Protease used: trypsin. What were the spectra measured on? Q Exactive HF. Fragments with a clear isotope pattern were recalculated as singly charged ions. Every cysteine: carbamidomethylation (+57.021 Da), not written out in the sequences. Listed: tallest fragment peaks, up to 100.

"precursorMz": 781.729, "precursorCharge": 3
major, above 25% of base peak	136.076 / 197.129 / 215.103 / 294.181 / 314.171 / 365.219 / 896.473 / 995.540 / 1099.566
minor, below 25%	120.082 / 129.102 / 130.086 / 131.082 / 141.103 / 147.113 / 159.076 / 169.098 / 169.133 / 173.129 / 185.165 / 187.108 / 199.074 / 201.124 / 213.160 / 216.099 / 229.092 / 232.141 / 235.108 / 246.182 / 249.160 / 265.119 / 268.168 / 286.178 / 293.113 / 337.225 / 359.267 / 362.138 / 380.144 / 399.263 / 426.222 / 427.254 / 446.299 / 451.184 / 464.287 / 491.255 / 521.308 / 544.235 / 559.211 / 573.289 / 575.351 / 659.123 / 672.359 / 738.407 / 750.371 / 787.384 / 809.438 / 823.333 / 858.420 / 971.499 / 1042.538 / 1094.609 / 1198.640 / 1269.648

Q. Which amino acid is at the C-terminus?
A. The residue is lysine (K).

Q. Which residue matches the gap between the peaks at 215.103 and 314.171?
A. Delta = 99.068; match: valine (V) (residue mass 99.068).

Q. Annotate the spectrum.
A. 129.102 y1-H2O | 130.086 y1-NH3 | 131.082 int(SA-CO) | 136.076 immonium Y | 147.113 y1 | 159.076 int(SA) | 173.129 int(SL-CO) | 185.165 int(VI-CO) | 187.108 a2 | 201.124 int(SL) | 213.160 int(VI) | 215.103 b2 | 216.099 int(TN) | 229.092 int(NN) | 235.108 int(AY) | 246.182 y2 | 265.119 int(YT) | 286.178 a3 | 293.113 int(YE) | 314.171 b3 | 359.267 y3 | 362.138 int(YES-H2O) | 380.144 int(YES) | 399.263 a4 | 427.254 b4 | 446.299 y4 | 451.184 int(SAYE) | 738.407 y6 | 809.438 y7 | 896.473 y8 | 995.540 y9 | 1094.609 y10

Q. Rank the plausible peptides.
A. VDVIYTNTDNNVVSAYESLVK
Confidence in the match: very strong, 99%
Lower-ranked matches: -